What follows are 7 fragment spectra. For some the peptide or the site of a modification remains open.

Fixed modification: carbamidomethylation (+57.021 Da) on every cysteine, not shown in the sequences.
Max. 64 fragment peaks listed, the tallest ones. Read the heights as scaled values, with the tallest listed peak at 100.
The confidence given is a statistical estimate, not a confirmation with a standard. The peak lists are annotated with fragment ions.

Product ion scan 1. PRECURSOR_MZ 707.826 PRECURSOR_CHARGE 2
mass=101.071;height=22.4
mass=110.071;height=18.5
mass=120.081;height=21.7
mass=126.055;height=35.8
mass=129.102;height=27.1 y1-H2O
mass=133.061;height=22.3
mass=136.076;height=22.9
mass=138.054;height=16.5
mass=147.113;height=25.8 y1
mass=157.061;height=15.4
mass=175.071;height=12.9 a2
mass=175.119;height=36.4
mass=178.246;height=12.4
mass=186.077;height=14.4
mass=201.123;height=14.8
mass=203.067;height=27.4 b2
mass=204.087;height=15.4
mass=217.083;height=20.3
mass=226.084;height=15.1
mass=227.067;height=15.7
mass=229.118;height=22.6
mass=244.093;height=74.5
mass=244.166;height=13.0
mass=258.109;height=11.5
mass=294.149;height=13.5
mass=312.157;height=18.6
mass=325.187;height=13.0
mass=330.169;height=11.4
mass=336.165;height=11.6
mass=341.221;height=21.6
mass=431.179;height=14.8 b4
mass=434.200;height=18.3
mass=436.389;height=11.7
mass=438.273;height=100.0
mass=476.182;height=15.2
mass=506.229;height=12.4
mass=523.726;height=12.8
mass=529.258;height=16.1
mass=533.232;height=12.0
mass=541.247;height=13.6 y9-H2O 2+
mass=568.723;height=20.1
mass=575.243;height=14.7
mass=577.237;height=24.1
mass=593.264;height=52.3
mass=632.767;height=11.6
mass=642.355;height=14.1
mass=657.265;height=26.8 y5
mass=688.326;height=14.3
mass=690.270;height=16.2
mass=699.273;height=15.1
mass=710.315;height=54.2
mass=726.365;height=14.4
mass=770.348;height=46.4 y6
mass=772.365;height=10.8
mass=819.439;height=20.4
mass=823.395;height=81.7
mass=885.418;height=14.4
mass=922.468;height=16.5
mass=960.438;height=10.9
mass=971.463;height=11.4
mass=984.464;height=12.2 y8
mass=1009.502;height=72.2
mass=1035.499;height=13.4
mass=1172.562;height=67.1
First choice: SDLDTLLSM(diox)EMK, 20% or SDLDTLLSMEM(diox)K, 20%
The fragments leave the site open.

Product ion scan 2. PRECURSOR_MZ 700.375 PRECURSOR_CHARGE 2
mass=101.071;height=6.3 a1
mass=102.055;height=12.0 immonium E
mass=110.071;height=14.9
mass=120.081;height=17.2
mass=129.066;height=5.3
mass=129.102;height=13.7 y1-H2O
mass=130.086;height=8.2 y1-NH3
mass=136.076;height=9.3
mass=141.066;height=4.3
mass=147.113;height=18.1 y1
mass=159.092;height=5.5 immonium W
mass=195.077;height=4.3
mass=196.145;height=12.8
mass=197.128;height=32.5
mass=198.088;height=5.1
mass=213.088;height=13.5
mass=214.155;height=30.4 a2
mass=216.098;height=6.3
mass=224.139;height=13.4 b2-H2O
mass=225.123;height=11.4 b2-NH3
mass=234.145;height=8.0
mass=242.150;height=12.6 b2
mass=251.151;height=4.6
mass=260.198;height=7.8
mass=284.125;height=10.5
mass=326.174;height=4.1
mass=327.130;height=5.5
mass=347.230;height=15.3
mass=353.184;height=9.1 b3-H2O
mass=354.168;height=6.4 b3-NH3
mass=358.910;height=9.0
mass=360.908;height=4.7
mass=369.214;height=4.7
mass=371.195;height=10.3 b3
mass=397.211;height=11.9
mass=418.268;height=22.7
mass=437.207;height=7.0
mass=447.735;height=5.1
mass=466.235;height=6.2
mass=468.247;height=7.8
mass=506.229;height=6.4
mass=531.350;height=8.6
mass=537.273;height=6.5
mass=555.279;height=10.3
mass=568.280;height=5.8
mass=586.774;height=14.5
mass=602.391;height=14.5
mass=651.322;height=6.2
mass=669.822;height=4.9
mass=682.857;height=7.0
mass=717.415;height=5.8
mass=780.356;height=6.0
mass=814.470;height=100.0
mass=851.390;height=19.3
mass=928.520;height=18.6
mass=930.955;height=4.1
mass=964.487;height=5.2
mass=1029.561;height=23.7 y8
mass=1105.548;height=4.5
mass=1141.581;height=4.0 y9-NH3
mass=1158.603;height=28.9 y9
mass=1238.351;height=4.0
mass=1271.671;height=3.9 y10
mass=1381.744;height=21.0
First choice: QLEMQN(-nh3)KLWVK, 20% or QLEMQ(-nh3)NKLWVK, 10%
The fragments leave the site open.

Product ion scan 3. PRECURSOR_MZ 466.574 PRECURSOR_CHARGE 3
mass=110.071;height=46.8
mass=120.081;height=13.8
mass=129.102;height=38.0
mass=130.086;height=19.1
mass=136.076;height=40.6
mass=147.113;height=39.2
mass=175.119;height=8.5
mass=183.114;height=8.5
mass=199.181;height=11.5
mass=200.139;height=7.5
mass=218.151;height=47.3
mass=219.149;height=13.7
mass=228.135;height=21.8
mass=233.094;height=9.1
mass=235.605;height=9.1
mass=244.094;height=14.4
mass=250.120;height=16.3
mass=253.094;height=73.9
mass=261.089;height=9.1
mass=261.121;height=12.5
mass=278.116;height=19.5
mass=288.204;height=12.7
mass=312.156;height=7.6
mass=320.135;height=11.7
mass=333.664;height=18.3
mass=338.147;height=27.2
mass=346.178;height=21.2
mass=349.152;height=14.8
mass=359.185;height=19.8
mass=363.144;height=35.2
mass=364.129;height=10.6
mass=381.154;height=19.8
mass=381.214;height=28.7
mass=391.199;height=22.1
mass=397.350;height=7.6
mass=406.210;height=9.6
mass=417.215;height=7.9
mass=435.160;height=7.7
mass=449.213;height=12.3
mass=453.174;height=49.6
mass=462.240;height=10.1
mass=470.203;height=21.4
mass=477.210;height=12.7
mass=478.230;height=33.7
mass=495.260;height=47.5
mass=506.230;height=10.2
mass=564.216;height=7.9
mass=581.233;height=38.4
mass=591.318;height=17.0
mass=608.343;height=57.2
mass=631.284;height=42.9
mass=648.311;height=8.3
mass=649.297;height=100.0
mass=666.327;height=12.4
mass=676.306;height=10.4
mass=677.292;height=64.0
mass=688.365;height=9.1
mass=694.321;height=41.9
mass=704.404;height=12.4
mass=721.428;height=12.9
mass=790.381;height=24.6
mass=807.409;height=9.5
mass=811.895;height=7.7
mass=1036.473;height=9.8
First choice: not identified

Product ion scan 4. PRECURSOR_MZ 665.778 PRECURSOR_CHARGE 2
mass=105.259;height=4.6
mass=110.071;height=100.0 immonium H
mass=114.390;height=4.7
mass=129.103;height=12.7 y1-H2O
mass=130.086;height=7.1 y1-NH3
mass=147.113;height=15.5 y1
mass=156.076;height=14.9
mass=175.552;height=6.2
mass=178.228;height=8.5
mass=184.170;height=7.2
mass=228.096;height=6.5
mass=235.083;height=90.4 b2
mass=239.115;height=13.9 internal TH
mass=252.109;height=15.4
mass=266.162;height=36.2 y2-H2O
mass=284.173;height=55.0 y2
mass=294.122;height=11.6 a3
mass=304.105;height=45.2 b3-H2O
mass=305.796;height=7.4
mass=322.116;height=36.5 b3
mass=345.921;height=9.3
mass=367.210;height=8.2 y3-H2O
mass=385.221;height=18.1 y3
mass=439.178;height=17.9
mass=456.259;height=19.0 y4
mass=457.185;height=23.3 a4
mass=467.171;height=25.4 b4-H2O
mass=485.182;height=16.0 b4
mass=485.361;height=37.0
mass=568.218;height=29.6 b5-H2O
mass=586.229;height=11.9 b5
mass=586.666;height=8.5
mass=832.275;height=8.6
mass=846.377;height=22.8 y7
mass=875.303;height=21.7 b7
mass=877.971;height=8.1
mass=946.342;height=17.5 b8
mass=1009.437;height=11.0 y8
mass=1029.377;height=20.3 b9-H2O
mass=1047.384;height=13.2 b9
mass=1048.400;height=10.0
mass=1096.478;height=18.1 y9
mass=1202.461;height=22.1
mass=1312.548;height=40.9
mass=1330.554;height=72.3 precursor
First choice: HN(-nh3)SYTCEATHK, 75%

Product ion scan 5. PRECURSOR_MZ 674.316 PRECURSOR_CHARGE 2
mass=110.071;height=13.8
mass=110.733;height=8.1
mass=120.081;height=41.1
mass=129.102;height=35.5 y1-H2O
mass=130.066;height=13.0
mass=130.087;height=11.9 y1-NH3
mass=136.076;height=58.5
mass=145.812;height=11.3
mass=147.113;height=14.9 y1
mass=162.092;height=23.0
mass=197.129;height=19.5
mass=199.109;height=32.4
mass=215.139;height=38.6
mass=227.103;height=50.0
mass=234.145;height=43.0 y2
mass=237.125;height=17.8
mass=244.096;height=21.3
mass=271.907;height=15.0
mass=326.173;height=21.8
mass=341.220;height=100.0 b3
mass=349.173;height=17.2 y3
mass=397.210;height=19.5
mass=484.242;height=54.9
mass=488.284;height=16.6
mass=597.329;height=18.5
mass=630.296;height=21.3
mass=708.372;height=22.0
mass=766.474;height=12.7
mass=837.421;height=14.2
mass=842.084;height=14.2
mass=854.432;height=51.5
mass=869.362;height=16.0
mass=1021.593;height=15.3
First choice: LQVPGGDSDEDSK selected as M+1, 40%

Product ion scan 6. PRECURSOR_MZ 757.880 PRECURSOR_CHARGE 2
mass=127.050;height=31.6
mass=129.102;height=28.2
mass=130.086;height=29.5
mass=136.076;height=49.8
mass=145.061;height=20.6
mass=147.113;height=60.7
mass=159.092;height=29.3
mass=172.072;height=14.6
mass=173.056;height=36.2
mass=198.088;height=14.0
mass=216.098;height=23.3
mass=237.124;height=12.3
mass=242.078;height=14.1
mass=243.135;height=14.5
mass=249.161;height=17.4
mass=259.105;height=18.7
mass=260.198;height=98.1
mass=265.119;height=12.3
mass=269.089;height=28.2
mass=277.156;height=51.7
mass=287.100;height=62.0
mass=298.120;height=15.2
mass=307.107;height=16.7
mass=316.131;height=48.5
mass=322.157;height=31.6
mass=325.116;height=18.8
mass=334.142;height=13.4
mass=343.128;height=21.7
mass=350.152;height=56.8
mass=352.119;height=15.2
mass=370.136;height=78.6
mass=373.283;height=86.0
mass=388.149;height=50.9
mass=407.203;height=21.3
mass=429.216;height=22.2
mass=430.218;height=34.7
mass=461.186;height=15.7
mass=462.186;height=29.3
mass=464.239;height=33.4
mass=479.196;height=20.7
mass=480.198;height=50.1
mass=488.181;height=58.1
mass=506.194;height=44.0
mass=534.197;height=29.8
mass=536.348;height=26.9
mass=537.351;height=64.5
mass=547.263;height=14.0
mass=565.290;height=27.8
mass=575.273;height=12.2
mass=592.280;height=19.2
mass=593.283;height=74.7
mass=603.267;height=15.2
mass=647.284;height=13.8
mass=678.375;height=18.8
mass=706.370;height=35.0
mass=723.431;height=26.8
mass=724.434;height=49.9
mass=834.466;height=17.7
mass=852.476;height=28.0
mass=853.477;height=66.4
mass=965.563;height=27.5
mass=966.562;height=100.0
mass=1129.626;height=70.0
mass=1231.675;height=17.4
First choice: unidentified

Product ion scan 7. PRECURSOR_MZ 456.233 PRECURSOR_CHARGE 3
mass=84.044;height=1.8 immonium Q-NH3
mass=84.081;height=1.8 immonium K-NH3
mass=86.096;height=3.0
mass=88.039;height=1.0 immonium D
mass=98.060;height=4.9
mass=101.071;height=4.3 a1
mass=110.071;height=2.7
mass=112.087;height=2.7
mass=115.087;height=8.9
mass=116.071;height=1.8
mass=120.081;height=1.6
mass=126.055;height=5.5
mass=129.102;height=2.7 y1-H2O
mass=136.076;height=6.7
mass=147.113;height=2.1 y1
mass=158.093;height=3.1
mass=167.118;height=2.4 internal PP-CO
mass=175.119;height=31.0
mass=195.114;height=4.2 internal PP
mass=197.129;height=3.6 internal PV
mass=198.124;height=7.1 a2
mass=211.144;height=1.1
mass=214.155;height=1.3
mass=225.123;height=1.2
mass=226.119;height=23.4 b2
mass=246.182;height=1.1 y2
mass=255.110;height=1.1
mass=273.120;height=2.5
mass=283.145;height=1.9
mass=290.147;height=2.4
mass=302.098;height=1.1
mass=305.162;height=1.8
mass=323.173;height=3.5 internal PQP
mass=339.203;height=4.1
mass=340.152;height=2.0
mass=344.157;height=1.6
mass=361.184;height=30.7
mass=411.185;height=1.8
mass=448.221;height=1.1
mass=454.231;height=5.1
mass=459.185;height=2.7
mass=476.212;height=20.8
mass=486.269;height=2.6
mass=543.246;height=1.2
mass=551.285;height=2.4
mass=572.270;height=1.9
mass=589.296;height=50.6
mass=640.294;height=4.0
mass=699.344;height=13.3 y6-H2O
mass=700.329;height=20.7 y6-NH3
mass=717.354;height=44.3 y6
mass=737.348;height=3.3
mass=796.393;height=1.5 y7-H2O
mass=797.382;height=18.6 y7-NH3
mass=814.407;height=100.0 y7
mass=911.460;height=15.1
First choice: QPTPQPPVDCVK selected as M+1, 25%

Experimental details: The material is from Homo sapiens. The digestion used trypsin. Measurements were performed with Orbitrap Fusion Lumos as the instrument. The software merged each recognised isotope cluster into one peak at charge 1.